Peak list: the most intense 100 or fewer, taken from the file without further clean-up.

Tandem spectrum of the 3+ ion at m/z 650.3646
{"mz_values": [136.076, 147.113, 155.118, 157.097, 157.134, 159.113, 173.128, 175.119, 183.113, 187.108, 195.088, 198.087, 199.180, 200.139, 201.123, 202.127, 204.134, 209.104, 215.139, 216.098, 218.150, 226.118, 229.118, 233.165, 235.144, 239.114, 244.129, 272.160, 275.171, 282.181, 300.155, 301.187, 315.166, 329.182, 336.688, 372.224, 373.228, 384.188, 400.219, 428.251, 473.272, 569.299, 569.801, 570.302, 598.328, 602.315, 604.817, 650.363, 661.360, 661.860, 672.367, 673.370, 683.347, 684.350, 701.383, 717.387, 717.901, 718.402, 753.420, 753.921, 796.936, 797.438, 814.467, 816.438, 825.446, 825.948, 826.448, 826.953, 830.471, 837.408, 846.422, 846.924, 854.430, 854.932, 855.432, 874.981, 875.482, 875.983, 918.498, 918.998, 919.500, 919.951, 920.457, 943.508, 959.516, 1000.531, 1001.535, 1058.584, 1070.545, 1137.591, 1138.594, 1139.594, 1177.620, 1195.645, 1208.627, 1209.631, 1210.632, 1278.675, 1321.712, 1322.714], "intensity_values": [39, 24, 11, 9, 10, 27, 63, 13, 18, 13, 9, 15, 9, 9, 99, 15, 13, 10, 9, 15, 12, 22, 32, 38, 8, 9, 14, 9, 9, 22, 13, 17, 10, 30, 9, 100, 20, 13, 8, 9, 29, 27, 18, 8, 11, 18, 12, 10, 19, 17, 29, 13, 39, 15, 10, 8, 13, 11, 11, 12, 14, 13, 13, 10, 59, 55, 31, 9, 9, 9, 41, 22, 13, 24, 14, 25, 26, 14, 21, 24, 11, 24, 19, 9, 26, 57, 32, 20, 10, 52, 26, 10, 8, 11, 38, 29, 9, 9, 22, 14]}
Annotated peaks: 372.224 is y4, 201.123 is b2, 173.128 is a2, 825.446 is y17²⁺, 1000.531 is y10, 825.948 is y17²⁺ isotope, 1137.591 is y11, 1208.627 is y12, 1001.535 is y10 isotope, 229.118 is int VE, 826.448 is y17²⁺ 2nd isotope, 329.182 is int GSAI, 1209.631 is y12 isotope, 473.272 is y5, 159.113 is int SV-CO, 569.299 is y11²⁺, 875.482 is y18²⁺ isotope, 1138.594 is y11 isotope, 874.981 is y18²⁺, 147.113 is y1, 918.998 is y19²⁺ isotope, 1321.712 is y13, 282.181 is b3-H2O, 226.118 is int PGA, 918.498 is y19²⁺, 373.228 is y4 isotope, 661.360 is y13²⁺, 602.315 is y6, 569.801 is y11²⁺ isotope, 183.113 is b2-H2O, 661.860 is y13²⁺ isotope, 198.087 is int GSA-H2O, 216.098 is int GSA, 202.127 is b2 isotope, 796.936 is y16²⁺, 1322.714 is y13 isotope, 875.983 is y18²⁺ 2nd isotope, 244.129 is int SVG, 814.467 is y8, 187.108 is int SV, 797.438 is y16²⁺ isotope, 300.155 is int GEL, 717.901 is y14²⁺, 604.817 is y12²⁺, 753.921 is y15²⁺ isotope, 218.150 is y2, 919.500 is y19²⁺ 2nd isotope, 753.420 is y15²⁺, 718.402 is y14²⁺ isotope, 701.383 is y7, 650.363 is precursor³⁺, 1139.594 is y11 2nd isotope, 315.166 is int VGSA, 209.104 is int AH, 816.438 is y17-H2O²⁺, 826.953 is y17²⁺ 3rd isotope, 272.160 is int SAI, 195.088 is int HG, 943.508 is y9, 275.171 is y3, 200.139 is y2-H2O, 157.097 is int VG, 1210.632 is y12 2nd isotope, 570.302 is y11²⁺ 2nd isotope
ID: LSVGSAIIAHGELVETPGAK
Match probability: 0.99
Share of listed intensity explained: 71%; Bonds covered: 19 of 19; From protein: Asparagine--tRNA ligase (asnS, A3DBI2); Location: 68-87; Order not fixed by the main ion series: none

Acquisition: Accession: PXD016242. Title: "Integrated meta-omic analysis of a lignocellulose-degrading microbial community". Experimental condition: organism: SEM1b microbial consortium (Ruminiclostridium thermocellum, Coprothermobacter proteolyticus, Methanothermobacter thermautotrophicus and others); material: cells from culture; medium: spruce cellulose medium; time: 23 h. The enzyme used for digestion was trypsin. Acquired on Q Exactive with HCD.